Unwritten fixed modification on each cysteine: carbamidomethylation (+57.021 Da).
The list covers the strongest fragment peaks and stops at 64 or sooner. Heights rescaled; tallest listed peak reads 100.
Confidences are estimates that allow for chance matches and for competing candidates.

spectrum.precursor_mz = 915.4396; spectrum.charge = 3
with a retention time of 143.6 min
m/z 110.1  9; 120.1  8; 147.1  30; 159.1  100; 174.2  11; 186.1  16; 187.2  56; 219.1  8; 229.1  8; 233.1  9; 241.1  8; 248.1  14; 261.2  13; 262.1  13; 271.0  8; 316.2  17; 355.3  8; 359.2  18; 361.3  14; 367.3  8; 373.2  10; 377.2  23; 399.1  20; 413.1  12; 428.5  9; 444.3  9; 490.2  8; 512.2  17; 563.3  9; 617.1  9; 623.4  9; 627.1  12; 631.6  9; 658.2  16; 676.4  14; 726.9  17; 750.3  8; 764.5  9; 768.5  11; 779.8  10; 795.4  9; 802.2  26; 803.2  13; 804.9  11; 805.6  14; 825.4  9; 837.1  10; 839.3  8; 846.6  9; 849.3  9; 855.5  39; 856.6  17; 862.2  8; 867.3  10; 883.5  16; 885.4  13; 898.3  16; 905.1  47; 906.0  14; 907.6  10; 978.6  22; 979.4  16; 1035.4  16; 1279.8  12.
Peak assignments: {"147.1": "y_1", "262.1": "y_2", "399.1": "y_3", "512.2": "y_4", "627.1": "y_5", "885.4": "y_7", "726.9": "y_12²⁺", "804.9": "y_14²⁺", "855.5": "y_15²⁺", "905.1": "y_16²⁺", "978.6": "y_17²⁺", "1279.8": "y_22²⁺", "187.2": "b_2", "316.2": "b_3", "373.2": "b_4", "563.3": "b_5", "676.4": "b_6", "779.8": "b_14²⁺", "159.1": "a_2", "658.2": "y_11²⁺ or b_6-H2O", "1035.4": "y_18²⁺ or b_9", "110.1": "immonium H", "120.1": "immonium F"}
Leading candidate: SVEGW[Trp->Kynurenin]ILFVTGVHEEATEEDIHDK (probable, 85%)
PTMs: oxidation to kynurenine on W5; Precursor mass error: -0.3 ppm; Backbone bonds with an ion: 17 of 23; Order not fixed by the main ion series: S1-V2, G11-V12, H13-E14, E15-T17

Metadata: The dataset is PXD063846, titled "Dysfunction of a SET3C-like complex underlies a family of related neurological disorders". The sample was sourced from Mus musculus. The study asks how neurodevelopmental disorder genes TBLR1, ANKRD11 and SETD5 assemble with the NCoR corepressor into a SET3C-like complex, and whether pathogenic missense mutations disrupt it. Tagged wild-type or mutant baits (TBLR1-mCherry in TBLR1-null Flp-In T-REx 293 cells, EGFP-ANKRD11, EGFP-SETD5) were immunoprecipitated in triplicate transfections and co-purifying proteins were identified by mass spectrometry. The proteins had been digested by trypsin. Peptides were fragmented with HCD. Fragment masses are of low resolution, good to about 0.5 m/z.